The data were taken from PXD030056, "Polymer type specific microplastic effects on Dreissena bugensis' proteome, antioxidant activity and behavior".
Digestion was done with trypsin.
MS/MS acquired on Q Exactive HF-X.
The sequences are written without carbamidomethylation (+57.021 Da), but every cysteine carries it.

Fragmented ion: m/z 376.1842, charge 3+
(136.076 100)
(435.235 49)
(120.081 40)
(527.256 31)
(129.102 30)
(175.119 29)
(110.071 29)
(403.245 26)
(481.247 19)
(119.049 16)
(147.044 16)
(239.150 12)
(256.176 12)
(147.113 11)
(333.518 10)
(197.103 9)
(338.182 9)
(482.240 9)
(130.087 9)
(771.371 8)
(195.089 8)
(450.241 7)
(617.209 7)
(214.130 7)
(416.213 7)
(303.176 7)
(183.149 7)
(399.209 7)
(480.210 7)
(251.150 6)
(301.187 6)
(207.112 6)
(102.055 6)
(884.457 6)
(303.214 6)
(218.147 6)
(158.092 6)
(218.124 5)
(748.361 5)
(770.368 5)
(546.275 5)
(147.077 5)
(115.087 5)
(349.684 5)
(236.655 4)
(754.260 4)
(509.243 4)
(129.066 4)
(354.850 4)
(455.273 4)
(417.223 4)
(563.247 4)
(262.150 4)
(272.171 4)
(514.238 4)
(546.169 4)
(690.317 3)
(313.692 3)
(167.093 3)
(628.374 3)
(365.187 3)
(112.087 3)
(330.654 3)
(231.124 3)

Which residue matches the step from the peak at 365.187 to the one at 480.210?
The difference is 115.023, which corresponds to aspartate (D), residue mass 115.027.

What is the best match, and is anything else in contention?
VRFPM[Oxidation]DM[Oxidation]AK
Probability: 99%
Other contenders: none

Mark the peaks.
120.081 = b2-NH3^2; 129.102 = y1-H2O; 403.245 = b3; 239.150 = b2-NH3; 256.176 = b2; 147.113 = y1; 482.240 = y8-CH4SO^2; 130.087 = y1-NH3; 416.213 = y4-CH4SO; 480.210 = y4; 301.187 = y3-CH4SO; 218.147 = y2; 354.850 = p-CH4SO^3; 563.247 = y5-CH4SO; 514.238 = y8^2; 365.187 = y3; 112.087 = immonium R-NH3

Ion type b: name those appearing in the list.
b2 and b3.

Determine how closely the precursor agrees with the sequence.
Computed m/z 376.1843, giving -0.3 ppm error.